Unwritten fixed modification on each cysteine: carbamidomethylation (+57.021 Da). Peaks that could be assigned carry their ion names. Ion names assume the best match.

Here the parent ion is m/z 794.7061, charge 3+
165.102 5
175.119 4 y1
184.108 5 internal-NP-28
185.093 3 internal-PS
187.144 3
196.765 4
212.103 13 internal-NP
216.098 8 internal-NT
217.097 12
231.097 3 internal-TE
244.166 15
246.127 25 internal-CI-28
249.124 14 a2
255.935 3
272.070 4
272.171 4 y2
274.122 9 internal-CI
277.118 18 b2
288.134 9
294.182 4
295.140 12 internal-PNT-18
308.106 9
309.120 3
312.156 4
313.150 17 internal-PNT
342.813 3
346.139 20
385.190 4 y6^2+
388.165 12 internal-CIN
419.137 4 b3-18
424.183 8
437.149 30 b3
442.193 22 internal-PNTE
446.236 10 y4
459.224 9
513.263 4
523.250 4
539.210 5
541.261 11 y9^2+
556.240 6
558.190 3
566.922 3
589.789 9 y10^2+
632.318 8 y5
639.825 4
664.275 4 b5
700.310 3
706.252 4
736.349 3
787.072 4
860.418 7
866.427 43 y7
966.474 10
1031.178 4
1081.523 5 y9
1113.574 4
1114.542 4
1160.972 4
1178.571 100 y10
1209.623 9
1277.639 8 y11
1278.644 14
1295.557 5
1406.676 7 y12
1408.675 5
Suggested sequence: FECINPNTEVPSQPHWSSPR [99%]
Chemical formula: C104H152N30O33S; Calculated mass: 2381.0859 Da; Precursor mass error: +4.4 ppm; Share of listed intensity explained: 65%; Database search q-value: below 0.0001; From protein: Presequence protease, mitochondrial (pitrm1, A0A8C4IBN6); Precursor neutral mass: 2381.096 Da

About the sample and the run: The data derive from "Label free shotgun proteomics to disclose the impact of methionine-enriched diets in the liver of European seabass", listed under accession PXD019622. Sample species: Dicentrarchus labrax. Experimental condition: material: liver; time: 85 days of feeding. The digest was prepared with trypsin. Instrument = Q Exactive.